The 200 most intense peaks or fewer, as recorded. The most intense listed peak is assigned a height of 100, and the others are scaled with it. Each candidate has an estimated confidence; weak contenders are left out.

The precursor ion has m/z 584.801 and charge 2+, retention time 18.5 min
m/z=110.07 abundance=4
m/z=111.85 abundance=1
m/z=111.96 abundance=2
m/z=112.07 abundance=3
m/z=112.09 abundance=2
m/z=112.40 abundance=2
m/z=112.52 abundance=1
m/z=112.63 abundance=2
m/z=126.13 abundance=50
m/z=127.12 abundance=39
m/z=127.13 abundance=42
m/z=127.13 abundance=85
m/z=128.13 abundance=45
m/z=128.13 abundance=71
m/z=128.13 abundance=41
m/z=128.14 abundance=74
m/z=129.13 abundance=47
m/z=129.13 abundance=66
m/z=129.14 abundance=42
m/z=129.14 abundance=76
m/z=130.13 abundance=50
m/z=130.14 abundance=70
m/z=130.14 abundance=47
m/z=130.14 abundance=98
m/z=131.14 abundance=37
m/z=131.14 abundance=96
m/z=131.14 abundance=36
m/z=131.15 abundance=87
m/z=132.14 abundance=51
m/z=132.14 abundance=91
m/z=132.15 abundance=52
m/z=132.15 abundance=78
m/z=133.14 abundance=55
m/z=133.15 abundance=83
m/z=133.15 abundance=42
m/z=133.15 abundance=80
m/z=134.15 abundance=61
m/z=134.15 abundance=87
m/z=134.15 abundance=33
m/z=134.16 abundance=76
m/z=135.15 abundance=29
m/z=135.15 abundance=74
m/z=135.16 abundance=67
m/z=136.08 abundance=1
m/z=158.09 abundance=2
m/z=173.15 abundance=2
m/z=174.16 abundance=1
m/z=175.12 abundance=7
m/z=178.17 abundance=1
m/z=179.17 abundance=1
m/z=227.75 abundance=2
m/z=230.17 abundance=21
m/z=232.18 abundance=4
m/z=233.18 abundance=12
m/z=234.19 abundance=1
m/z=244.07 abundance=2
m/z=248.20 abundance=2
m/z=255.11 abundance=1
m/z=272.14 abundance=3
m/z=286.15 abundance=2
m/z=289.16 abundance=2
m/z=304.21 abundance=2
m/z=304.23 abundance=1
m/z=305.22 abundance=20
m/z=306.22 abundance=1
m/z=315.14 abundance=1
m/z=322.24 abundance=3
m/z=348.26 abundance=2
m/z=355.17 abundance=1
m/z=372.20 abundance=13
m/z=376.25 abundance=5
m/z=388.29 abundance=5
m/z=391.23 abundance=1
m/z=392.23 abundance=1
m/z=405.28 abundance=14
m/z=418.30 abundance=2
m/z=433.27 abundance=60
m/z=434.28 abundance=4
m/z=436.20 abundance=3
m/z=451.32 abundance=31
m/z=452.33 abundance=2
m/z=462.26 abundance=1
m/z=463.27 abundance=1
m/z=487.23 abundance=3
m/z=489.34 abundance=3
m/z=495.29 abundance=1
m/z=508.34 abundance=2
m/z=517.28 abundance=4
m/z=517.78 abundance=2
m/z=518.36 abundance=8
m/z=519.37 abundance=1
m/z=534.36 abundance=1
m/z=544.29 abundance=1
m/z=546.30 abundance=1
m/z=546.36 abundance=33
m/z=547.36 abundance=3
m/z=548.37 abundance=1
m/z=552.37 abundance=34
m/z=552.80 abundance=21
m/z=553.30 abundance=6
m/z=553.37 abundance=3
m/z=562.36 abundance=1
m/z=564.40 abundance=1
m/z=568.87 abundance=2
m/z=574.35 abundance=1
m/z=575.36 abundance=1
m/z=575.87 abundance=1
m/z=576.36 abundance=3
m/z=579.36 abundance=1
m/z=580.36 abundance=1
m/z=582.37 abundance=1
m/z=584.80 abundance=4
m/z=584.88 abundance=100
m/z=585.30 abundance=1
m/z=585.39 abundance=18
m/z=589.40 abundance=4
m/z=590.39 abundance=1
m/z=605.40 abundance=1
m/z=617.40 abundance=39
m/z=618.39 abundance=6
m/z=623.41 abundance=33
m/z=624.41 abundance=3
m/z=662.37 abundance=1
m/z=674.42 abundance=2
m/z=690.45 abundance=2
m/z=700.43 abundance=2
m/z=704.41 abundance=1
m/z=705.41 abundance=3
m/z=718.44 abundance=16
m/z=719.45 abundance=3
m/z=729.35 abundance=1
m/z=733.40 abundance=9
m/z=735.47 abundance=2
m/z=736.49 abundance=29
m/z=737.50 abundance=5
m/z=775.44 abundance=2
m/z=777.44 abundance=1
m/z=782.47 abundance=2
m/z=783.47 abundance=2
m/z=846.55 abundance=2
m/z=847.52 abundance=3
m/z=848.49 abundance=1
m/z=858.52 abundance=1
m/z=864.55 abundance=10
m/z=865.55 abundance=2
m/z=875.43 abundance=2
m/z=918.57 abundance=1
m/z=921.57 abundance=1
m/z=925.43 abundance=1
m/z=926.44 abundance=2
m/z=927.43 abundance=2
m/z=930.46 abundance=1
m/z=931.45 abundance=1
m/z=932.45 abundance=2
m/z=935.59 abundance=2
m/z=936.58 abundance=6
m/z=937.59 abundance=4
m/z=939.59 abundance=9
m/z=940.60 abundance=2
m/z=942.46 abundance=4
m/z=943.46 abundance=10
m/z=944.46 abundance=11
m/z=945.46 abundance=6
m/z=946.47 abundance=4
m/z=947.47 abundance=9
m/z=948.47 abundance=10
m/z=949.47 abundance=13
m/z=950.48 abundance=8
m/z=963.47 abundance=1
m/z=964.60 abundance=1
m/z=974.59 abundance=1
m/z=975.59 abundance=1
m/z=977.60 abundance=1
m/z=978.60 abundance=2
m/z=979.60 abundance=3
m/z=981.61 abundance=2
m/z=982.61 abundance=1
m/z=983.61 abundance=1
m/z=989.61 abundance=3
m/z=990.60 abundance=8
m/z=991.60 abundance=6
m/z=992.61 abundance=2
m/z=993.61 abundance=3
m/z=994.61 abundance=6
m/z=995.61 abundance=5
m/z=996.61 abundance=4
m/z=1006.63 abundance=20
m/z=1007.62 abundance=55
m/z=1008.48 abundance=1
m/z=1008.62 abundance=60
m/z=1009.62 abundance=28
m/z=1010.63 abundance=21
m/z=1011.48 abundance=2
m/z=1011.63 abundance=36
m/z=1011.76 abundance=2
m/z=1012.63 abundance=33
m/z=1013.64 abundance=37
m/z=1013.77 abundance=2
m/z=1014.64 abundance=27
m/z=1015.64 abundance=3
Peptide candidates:
1. [TMTpro]-ALEDM[Oxidation]NR, probability 0.90
PTMs: a TMTpro tag on the N-terminus and oxidation on M5 | Formula: C41[13C]7H82N12[15N]2O17S | Matched intensity: 67% | Cleavages seen: 5 of 6 | Organism: Homo sapiens
Fragment matches:
  112.09 imm(R-NH3)
  126.13 tag reporter
  127.12 tag reporter
  127.13 tag reporter
  127.13 tag reporter
  128.13 tag reporter
  128.13 tag reporter
  128.13 tag reporter
  128.14 tag reporter
  129.13 tag reporter
  129.13 tag reporter
  129.14 tag reporter
  129.14 tag reporter
  130.13 tag reporter
  130.14 tag reporter
  130.14 tag reporter
  130.14 tag reporter
  131.14 tag reporter
  131.14 tag reporter
  131.14 tag reporter
  131.15 tag reporter
  132.14 tag reporter
  132.14 tag reporter
  132.15 tag reporter
  132.15 tag reporter
  133.14 tag reporter
  133.15 tag reporter
  133.15 tag reporter
  133.15 tag reporter
  134.15 tag reporter
  134.15 tag reporter
  134.15 tag reporter
  134.16 tag reporter
  135.15 tag reporter
  135.15 tag reporter
  135.16 tag reporter
  158.09 y1-NH3
  175.12 y1
  272.14 y2-NH3
  289.16 y2
  305.22 cleaved tag
  306.22 cleaved tag M+1
  348.26 a1
  372.20 y3-CH4SO
  376.25 b1
  436.20 y3
  487.23 y4-CH4SO
  489.34 b2
  552.80 parent-CH4SO(2+)
  553.30 parent-CH4SO(2+) M+1
  584.80 parent(2+)
  585.30 parent(2+) M+1
  590.39 a3
  705.41 a4
  729.35 y6-CH4SO
  733.40 b4

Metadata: Species: Homo sapiens. Sample details: material: cells. The peptides result from digestion with trypsin. Fragmentation | HCD.